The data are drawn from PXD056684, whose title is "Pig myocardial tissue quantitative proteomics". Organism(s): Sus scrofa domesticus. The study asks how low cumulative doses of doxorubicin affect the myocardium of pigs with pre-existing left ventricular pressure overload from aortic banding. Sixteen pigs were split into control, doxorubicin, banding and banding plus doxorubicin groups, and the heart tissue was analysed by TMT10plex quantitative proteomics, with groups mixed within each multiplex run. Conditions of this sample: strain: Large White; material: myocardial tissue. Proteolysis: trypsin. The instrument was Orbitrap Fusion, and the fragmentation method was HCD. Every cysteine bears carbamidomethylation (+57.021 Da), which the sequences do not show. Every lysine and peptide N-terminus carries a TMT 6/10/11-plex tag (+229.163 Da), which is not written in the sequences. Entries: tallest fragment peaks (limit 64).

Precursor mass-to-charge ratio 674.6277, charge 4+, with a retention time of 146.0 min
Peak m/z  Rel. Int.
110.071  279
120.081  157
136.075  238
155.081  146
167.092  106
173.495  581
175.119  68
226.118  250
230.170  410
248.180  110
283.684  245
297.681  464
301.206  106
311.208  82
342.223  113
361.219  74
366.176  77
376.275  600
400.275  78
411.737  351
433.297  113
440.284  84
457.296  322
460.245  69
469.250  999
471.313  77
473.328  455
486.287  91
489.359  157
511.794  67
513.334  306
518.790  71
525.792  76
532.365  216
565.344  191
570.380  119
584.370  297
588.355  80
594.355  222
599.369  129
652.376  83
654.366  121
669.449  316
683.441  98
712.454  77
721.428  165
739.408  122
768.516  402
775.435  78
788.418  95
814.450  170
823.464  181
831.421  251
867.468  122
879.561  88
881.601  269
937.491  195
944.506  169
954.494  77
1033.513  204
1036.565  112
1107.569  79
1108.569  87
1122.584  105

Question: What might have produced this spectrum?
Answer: AVGHLDDLPGALSALSDLHAHK
How sure: high, 99%
Other candidates: none close

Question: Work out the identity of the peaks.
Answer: 376.28 (y1), 513.33 (y2), 584.37 (y3), 721.43 (y4), 361.22 (y4++), 1036.57 (y7), 518.79 (y7++), 654.37 (y10++), 823.46 (y14++), 301.21 (b1), 400.28 (b2), 457.30 (b3), 594.36 (b4), 297.68 (b4++), 411.74 (b6++), 937.49 (b7), 469.25 (b7++), 525.79 (b8++), 814.45 (y14-H2O++), 460.25 (b7-H2O++), 155.08 (int PG), 226.12 (int PGA), 366.18 (int HLD), 110.07 (H immonium), 230.17 (tag ion)

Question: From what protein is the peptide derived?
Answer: Hemoglobin subunit alpha (HBA, P01965), residues 69 to 90 (shared; other genes: 4).